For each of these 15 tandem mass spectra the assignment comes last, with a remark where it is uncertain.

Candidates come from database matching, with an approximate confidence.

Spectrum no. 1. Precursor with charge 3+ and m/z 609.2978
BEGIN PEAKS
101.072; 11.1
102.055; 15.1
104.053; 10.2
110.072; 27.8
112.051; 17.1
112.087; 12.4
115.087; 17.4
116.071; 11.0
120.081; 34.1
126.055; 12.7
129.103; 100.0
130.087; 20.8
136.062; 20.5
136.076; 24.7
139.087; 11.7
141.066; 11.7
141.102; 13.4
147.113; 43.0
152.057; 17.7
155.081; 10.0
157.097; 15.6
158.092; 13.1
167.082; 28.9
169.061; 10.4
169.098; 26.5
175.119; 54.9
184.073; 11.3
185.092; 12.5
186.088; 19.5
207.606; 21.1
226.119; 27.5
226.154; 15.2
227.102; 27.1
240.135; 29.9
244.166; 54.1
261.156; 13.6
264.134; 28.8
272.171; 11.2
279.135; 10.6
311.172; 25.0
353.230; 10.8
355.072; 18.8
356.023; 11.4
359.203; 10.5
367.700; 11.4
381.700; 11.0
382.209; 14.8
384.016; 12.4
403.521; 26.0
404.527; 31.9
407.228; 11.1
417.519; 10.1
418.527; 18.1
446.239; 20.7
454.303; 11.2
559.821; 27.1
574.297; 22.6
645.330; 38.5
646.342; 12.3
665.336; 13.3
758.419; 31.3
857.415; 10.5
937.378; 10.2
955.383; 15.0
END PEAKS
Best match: GRSS[Phospho]VATSEIIAQSPSR (30%) or GRSSVAT[Phospho]SEIIAQSPSR (30%) or GRS[Phospho]SVATSEIIAQSPSR (25%) or GRSSVATS[Phospho]EIIAQSPSR (5%)
Localization is not certain.
Measured neutral mass: 1824.872 Da
Identified fragments, taking the likeliest candidate:
101.072: Imm-Q
102.055: Imm-E
112.087: Imm-R-NH3
158.092: y1-NH3
175.119: y1
279.135: y5-NH3(2+)
359.203: y3
446.239: y4
574.297: y5
645.330: y6
758.419: y7
857.415: b9-H3PO4
937.378: b9-H2O
955.383: b9

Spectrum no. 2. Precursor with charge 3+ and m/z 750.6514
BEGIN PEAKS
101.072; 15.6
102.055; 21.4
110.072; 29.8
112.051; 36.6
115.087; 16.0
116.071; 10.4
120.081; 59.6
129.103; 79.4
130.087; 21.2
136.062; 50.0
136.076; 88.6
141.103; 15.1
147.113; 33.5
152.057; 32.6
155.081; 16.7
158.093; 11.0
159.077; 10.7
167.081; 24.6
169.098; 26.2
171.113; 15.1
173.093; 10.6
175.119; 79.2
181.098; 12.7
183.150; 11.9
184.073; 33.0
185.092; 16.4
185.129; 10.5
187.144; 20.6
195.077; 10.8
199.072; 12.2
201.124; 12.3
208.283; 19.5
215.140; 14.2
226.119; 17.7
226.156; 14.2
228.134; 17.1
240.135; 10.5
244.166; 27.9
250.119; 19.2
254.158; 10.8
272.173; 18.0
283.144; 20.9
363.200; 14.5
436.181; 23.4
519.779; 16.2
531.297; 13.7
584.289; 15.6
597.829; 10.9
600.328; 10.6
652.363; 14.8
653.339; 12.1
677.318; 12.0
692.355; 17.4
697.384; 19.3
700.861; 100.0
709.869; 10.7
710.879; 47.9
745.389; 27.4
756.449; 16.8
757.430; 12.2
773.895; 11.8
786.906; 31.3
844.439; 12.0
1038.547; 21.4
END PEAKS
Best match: [Gln->pyro-Glu]-QGES[Phospho]PTS[Phospho]PERPPFLASNHR (85%) or [Gln->pyro-Glu]-QGESPT[Phospho]S[Phospho]PERPPFLASNHR (5%)
Localization is not certain.
Mods: cyclisation to pyroglutamate on the N-terminus, phosphorylation on S4 and phosphorylation on S7 | Bond coverage: 7 of 18 | Measured neutral mass: 2248.932 Da
Identified fragments, taking the likeliest candidate:
101.072: Imm-Q
102.055: Imm-E
110.072: Imm-H
120.081: Imm-F
158.093: y1-NH3
175.119: y1
519.779: y9(2+)
584.289: y5
597.829: y10(2+)
653.339: y11-H2O(2+)
697.384: y6
710.879: y12(2+)
745.389: y13-H3PO4(2+)
844.439: y7
1038.547: y9

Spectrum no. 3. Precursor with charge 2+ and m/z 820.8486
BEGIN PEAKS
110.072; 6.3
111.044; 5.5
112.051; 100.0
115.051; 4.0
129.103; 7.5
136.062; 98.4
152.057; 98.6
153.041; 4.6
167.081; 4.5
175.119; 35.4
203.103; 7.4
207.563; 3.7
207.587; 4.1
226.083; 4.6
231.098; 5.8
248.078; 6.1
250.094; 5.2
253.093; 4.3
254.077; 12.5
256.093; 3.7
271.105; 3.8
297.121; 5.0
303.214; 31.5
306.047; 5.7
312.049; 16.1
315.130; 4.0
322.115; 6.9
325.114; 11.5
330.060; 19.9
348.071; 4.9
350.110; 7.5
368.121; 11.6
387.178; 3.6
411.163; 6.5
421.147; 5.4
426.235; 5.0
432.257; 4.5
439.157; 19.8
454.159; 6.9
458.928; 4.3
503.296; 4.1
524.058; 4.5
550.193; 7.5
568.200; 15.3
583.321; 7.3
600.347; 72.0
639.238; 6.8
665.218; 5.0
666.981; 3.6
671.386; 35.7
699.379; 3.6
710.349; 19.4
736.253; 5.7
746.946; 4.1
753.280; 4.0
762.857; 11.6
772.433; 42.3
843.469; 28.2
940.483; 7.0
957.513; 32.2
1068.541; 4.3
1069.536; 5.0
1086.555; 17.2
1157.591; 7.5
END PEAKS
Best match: GGSS[Phospho]DAENATAPAEKR (65%) or GGS[Phospho]SDAENATAPAEKR (30%)
Localization is not certain.
Measured neutral mass: 1639.683 Da
Identified fragments, taking the likeliest candidate:
115.051: b2
175.119: y1
271.105: b4-H3PO4
297.121: internal-AEN-H2O
303.214: y2
315.130: internal-AEN
426.235: internal-PAEK
432.257: y3
503.296: y4
583.321: y5-NH3
600.347: y5
671.386: y6
772.433: y7
843.469: y8
940.483: y9-NH3
957.513: y9
1068.541: y10-H2O
1069.536: y10-NH3
1086.555: y10
1157.591: y11

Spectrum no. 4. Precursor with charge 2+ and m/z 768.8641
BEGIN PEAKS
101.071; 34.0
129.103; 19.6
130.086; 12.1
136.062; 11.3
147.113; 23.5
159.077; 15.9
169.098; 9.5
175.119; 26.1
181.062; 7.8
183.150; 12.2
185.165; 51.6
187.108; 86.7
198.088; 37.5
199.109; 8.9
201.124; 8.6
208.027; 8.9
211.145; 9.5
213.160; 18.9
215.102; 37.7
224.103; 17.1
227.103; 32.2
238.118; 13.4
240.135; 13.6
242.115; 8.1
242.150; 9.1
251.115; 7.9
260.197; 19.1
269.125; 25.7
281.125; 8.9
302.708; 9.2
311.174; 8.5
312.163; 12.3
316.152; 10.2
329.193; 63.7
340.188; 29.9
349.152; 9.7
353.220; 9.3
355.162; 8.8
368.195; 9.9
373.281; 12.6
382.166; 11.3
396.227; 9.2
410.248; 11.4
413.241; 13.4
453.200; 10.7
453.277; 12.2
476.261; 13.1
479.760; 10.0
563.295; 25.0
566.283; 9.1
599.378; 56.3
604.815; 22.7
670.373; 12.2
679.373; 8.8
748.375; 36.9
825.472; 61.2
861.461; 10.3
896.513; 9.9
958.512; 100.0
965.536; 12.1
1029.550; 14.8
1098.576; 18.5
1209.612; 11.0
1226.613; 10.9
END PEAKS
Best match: DVTGTS[Phospho]APEPEILK (80%) or DVTGT[Phospho]SAPEPEILK (15%)
Localization is not certain.
Measured neutral mass: 1535.714 Da
Identified fragments, taking the likeliest candidate:
129.103: y1-H2O
130.086: y1-NH3
147.113: y1
187.108: a2
215.102: b2
260.197: y2
316.152: b3
340.188: internal-PEI
355.162: b4-H2O
373.281: y3
413.241: y7(2+)
453.200: internal-PEPE
566.283: internal-PEPEI
599.378: y5
825.472: y7
896.513: y8
965.536: y9-H3PO4

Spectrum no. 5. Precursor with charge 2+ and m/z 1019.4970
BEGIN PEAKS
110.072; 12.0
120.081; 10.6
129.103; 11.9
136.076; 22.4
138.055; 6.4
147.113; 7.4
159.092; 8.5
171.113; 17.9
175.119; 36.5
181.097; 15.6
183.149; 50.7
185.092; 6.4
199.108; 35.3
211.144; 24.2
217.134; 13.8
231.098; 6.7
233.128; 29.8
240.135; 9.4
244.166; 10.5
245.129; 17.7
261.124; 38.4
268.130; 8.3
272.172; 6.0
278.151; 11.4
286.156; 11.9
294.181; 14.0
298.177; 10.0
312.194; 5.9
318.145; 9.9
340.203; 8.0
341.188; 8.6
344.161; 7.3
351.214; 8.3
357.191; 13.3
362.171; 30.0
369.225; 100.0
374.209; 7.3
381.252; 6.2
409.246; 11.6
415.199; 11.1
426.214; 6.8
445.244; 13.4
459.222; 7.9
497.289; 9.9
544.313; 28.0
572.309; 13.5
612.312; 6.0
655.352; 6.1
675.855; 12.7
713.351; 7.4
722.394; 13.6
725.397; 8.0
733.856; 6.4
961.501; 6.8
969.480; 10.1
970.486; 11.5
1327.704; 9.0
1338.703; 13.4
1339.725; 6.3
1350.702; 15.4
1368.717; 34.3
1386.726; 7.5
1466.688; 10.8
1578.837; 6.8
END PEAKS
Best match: YPTPIPTSSTGILSSS[Phospho]PPR (65%) or YPTPIPTSSTGILS[Phospho]SSPPR (25%) or YPTPIPTSSTGILSS[Phospho]SPPR (10%)
Localization is not certain.
Measured neutral mass: 2036.979 Da
Identified fragments, taking the likeliest candidate:
136.076: Imm-Y
175.119: y1
233.128: a2
261.124: b2
272.172: y2
294.181: internal-TPI-H2O
312.194: internal-TPI
344.161: b3-H2O
351.214: y3-H2O
362.171: b3
369.225: y3
409.246: internal-PTPI
459.222: b4
544.313: a5
572.309: b5
612.312: y6-H3PO4
725.397: y7-H3PO4
733.856: y14(2+)
1368.717: y14-H3PO4
1466.688: y14
1578.837: y16-H3PO4

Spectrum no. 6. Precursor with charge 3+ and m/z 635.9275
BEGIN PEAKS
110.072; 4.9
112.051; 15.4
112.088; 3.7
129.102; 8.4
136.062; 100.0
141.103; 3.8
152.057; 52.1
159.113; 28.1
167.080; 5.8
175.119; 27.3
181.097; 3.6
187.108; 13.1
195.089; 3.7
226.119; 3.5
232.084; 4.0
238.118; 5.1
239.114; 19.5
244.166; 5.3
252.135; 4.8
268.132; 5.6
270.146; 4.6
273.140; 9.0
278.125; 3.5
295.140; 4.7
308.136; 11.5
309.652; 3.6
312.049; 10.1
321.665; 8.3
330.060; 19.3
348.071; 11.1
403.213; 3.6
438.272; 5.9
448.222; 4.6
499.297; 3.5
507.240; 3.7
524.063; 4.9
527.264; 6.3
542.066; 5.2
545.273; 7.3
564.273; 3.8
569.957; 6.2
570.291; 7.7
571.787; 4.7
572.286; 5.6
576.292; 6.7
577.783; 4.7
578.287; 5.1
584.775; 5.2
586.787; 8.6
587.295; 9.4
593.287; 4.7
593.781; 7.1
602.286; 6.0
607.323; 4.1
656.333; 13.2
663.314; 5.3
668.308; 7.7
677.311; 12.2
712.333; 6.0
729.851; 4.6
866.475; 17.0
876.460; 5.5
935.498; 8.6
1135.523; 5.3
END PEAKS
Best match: SVT[Phospho]PS[Phospho]APSSVTNGDRDR (40%) or SVT[Phospho]PSAPS[Phospho]SVTNGDRDR (20%) or SVT[Phospho]PSAPSS[Phospho]VTNGDRDR (10%) or SVT[Phospho]PSAPSSVT[Phospho]NGDRDR (5%)
Localization is not certain.
Measured neutral mass: 1904.761 Da
Identified fragments, taking the likeliest candidate:
112.088: Imm-R-NH3
159.113: a2
175.119: y1
187.108: b2
270.146: b3-H3PO4
309.652: y5(2+)
593.287: y11-H2O(2+)
593.781: y11-NH3(2+)
602.286: y11(2+)

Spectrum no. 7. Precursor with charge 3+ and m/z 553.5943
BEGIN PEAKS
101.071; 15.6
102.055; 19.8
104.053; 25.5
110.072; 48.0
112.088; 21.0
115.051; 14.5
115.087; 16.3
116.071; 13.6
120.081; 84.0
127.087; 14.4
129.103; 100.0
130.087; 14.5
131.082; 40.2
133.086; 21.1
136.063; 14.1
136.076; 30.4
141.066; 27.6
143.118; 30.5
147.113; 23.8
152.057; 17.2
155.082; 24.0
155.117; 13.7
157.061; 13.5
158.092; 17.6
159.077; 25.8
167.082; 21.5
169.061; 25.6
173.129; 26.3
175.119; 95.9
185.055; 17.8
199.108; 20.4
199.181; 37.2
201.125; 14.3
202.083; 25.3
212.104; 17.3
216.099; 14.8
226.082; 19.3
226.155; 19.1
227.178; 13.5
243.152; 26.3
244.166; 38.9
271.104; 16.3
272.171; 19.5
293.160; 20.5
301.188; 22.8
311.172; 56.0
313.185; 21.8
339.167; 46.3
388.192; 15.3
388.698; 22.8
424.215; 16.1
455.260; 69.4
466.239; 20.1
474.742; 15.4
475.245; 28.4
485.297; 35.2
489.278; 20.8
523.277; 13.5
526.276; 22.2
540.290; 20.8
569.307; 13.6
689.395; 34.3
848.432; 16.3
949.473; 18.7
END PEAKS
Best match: RT[Phospho]GTGASQMSLNSLR (50%) or RTGT[Phospho]GASQMSLNSLR (25%) or RTGTGAS[Phospho]QMSLNSLR (15%)
Localization is not certain.
Measured neutral mass: 1657.761 Da
Identified fragments, taking the likeliest candidate:
101.071: Imm-Q
104.053: Imm-M
112.088: Imm-R-NH3
158.092: y1-NH3
175.119: y1
466.239: y8-NH3(2+)
474.742: y8(2+)
489.278: y4
526.276: b6-H3PO4
689.395: y6

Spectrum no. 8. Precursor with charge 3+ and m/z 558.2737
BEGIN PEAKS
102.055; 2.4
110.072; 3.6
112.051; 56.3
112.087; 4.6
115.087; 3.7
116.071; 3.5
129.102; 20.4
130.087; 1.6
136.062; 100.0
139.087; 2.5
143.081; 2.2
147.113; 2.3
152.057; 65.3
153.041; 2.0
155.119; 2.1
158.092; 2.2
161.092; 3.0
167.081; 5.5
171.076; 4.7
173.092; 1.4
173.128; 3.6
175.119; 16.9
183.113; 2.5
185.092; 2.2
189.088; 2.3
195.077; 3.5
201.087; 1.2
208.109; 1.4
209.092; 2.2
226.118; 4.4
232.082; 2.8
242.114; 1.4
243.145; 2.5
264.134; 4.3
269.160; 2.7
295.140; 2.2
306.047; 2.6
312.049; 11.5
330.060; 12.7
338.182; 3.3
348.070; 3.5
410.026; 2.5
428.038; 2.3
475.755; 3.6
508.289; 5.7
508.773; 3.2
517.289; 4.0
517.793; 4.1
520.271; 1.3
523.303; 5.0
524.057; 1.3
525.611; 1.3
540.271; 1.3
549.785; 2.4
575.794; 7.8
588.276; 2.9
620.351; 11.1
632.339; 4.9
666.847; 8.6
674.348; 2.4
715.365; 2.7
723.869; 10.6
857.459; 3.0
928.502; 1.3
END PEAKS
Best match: KNS[Phospho]IAESTATTTGRR (90%)
Mods: phosphorylation on S3 | Bond coverage: 6 of 14 | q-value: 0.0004 | Measured neutral mass: 1671.799 Da
Identified fragments:
102.055: Imm-E
112.087: Imm-R-NH3
158.092: y1-NH3
175.119: y1
226.118: b2-NH3
243.145: b2
475.755: y9(2+)
525.611: precursor-H3PO4(3+)
540.271: y10(2+)
575.794: y11(2+)
632.339: y12(2+)
666.847: y13-H3PO4(2+)
723.869: y14-H3PO4(2+)

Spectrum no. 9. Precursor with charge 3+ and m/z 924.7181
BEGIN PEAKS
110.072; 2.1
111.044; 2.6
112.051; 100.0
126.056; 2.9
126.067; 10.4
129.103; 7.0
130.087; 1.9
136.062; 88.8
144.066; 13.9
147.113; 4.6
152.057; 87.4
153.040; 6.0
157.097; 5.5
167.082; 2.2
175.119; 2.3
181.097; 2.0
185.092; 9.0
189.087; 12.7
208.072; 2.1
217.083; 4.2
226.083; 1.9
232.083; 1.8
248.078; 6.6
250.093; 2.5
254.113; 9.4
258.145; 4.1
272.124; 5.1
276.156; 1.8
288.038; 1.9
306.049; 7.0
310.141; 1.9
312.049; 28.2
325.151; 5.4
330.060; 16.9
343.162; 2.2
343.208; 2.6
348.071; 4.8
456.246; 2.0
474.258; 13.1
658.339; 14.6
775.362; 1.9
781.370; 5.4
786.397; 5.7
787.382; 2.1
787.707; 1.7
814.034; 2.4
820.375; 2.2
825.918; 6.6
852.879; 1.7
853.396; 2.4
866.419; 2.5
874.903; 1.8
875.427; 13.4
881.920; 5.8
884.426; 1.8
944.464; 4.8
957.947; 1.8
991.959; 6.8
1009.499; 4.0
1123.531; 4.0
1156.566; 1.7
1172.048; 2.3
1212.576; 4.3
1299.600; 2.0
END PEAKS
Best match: DTPS[Phospho]SASSVHS[Phospho]EKSGPNGTGAPSPTEK (20%) or DTPSS[Phospho]ASSVHS[Phospho]EKSGPNGTGAPSPTEK (15%) or DTPS[Phospho]SASSVHSEKS[Phospho]GPNGTGAPSPTEK (15%) or DTPSS[Phospho]ASSVHSEKS[Phospho]GPNGTGAPSPTEK (10%)
Localization is not certain.
Measured neutral mass: 2771.132 Da
Identified fragments, taking the likeliest candidate:
110.072: Imm-H
129.103: y1-H2O
130.087: y1-NH3
147.113: y1
189.087: a2
217.083: b2
258.145: y2-H2O
276.156: y2
456.246: y4-H2O
474.258: y4
658.339: y6
786.397: y8
881.920: y18-H3PO4(2+)
944.464: y10
1212.576: y13
1299.600: y14

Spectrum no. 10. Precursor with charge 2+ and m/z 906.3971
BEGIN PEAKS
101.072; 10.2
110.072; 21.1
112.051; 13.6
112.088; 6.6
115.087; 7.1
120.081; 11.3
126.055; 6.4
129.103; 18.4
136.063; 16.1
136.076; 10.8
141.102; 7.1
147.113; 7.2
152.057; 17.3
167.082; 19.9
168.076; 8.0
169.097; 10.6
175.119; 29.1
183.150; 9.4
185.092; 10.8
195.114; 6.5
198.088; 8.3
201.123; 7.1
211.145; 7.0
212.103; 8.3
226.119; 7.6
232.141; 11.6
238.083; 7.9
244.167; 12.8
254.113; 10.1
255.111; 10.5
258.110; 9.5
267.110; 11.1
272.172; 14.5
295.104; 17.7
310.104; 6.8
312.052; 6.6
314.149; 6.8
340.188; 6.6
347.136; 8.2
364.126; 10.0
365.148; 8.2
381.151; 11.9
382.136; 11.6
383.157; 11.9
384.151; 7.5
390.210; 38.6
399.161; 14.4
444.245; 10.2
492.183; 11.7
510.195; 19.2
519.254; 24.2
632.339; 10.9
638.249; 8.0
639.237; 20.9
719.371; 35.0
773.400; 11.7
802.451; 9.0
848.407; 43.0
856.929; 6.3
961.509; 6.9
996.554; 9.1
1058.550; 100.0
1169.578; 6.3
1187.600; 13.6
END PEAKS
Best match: QGS[Phospho]GSQEPLESIEGTGR (60%) or QGSGS[Phospho]QEPLESIEGTGR (35%)
Localization is not certain.
Measured neutral mass: 1810.780 Da
Identified fragments, taking the likeliest candidate:
101.072: a1
112.088: Imm-R-NH3
168.076: b2-H2O
175.119: y1
183.150: internal-PL-CO
201.123: internal-SI
211.145: internal-PL
232.141: y2
255.111: b3-H3PO4
258.110: internal-QE
340.188: internal-EPL
390.210: y4
399.161: b5-H3PO4
519.254: y5
632.339: y6
719.371: y7
848.407: y8
1058.550: y10
1169.578: y11-H2O
1187.600: y11

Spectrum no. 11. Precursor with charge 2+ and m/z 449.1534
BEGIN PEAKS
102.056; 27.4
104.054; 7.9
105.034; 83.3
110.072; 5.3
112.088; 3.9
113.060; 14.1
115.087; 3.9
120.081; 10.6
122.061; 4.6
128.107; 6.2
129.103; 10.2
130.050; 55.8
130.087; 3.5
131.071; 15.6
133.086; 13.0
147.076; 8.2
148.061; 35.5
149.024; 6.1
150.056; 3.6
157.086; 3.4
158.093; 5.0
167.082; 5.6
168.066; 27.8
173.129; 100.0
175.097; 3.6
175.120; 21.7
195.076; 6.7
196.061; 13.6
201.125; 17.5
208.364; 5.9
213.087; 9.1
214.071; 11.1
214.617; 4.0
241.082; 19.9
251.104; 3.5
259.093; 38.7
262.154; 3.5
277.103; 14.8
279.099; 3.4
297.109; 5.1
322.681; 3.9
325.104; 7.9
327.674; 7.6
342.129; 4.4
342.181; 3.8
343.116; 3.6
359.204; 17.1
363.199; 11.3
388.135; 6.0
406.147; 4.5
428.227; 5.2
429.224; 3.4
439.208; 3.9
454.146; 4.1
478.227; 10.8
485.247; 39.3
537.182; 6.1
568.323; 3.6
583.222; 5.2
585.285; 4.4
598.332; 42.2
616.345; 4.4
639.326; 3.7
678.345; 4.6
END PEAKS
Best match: TVDT[Phospho]SS[Phospho]K (25%) or TVDT[Phospho]S[Phospho]SK (20%) or TVDTS[Phospho]S[Phospho]K (10%)
Localization is not certain.
Measured neutral mass: 896.292 Da
Identified fragments, taking the likeliest candidate:
129.103: y1-H2O
130.087: y1-NH3
173.129: a2
201.125: b2

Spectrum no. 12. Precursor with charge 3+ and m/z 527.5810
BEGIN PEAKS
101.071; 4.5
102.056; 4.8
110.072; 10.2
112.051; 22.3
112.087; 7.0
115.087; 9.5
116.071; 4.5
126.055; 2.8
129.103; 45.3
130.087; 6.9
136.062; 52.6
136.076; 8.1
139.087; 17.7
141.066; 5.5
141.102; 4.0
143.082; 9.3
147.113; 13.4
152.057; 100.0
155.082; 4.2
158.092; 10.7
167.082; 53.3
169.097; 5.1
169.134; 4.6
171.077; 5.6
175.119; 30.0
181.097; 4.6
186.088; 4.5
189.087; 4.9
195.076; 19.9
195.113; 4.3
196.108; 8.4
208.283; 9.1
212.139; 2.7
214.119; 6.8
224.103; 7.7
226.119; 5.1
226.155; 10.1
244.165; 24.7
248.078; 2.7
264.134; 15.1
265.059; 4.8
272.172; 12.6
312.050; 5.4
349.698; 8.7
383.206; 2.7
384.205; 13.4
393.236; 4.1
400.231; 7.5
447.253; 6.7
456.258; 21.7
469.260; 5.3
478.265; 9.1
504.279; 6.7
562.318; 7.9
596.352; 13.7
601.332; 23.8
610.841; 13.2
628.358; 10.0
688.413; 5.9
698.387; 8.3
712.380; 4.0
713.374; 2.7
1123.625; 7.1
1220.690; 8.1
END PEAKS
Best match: NAVSTPKVES[Phospho]DEPK (70%) or NAVST[Phospho]PKVESDEPK (10%) or NAVS[Phospho]TPKVESDEPK (5%)
Localization is not certain.
Measured neutral mass: 1579.721 Da
Identified fragments, taking the likeliest candidate:
102.056: Imm-E
129.103: y1-H2O
130.087: y1-NH3
147.113: y1
158.092: a2
186.088: b2
226.155: y2-H2O
244.165: y2
349.698: b7(2+)
698.387: b7

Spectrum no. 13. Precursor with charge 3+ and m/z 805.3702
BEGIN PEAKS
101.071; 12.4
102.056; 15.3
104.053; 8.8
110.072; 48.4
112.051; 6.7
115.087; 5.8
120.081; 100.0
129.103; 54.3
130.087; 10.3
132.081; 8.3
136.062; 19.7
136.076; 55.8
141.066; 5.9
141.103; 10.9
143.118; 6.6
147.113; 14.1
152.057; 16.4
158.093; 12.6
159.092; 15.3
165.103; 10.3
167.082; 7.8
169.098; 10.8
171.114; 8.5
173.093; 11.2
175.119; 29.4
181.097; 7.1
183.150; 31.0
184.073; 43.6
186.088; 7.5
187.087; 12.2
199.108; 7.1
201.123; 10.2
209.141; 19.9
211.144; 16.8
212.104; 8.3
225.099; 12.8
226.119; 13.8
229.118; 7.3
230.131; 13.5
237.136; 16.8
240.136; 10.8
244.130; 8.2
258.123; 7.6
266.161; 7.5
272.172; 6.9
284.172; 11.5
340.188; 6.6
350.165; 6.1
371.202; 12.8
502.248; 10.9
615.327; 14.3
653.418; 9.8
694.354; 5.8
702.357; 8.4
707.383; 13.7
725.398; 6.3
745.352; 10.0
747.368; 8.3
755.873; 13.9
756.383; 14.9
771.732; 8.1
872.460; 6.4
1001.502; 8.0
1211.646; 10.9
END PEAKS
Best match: NAS[Phospho]GGQGSSTIYPIEGLSPFSHK (25%) or NASGGQGSSTIY[Phospho]PIEGLSPFSHK (15%) or NASGGQGSS[Phospho]TIYPIEGLSPFSHK (15%) or NASGGQGSST[Phospho]IYPIEGLSPFSHK (15%)
Localization is not certain.
Measured neutral mass: 2413.089 Da
Identified fragments, taking the likeliest candidate:
101.071: Imm-Q
102.056: Imm-E
110.072: Imm-H
120.081: Imm-F
129.103: y1-H2O
130.087: y1-NH3
136.076: Imm-Y
147.113: y1
158.093: a2
186.088: b2
266.161: y2-H2O
284.172: y2
340.188: internal-PIE
371.202: y3
615.327: y5
702.357: y6
872.460: y8
1001.502: y9
1211.646: y11

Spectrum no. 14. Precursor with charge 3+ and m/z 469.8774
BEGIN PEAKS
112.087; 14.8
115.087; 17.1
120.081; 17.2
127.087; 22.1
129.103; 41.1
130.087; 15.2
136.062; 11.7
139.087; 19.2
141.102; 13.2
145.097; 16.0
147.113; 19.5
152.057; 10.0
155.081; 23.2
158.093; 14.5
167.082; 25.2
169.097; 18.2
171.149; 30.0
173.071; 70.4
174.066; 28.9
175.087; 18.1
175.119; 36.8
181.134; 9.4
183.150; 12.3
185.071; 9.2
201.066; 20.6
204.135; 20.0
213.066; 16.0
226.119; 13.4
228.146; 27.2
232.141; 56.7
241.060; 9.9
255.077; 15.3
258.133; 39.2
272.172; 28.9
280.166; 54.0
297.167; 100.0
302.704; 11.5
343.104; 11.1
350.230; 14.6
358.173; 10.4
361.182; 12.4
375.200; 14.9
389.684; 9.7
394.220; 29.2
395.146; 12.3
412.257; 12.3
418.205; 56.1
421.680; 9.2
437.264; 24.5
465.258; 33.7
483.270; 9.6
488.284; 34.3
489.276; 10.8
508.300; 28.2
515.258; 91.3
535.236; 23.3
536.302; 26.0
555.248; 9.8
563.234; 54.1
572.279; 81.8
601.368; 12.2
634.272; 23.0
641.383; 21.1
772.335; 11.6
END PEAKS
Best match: GPS[Phospho]PPRPST[Phospho]PVR (35%) or GPSPPRPS[Phospho]T[Phospho]PVR (35%) or GPS[Phospho]PPRPS[Phospho]TPVR (15%)
Localization is not certain.
Measured neutral mass: 1406.610 Da
Identified fragments, taking the likeliest candidate:
112.087: Imm-R-NH3
127.087: a2
155.081: b2
158.093: y1-NH3
175.119: y1
418.205: b5-H3PO4
535.236: y4-NH3

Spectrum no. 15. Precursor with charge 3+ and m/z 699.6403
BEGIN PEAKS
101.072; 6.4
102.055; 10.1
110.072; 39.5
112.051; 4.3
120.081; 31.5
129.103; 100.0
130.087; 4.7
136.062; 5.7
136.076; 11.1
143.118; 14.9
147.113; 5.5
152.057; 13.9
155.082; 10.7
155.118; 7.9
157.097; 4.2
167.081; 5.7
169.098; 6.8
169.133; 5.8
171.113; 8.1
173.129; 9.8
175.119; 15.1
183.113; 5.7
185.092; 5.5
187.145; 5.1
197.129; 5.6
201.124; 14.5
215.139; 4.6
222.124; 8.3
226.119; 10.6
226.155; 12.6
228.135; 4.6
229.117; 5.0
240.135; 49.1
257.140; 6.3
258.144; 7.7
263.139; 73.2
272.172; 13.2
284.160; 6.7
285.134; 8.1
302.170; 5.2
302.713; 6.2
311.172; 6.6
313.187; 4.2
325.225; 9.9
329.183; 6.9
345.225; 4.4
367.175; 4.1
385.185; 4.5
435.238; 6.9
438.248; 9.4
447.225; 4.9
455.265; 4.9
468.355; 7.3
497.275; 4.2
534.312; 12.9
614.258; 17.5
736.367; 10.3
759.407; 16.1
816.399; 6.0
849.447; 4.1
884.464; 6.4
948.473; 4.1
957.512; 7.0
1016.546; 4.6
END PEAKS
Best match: HFDVDPASLS[Phospho]PESIHHTQ (30%) or HFDVDPASLSPES[Phospho]IHHTQ (10%) or HFDVDPAS[Phospho]LSPESIHHTQ (10%)
Localization is not certain.
Measured neutral mass: 2095.899 Da
Identified fragments, taking the likeliest candidate:
101.072: Imm-Q
102.055: Imm-E
110.072: Imm-H
120.081: Imm-F
257.140: a2
285.134: b2
367.175: y3-H2O
385.185: y3
614.258: b5

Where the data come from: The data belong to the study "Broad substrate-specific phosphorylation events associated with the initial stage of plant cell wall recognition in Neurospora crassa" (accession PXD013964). The sample under study is from Neurospora crassa. Proteolysis: trypsin. Spectrometer: Q Exactive.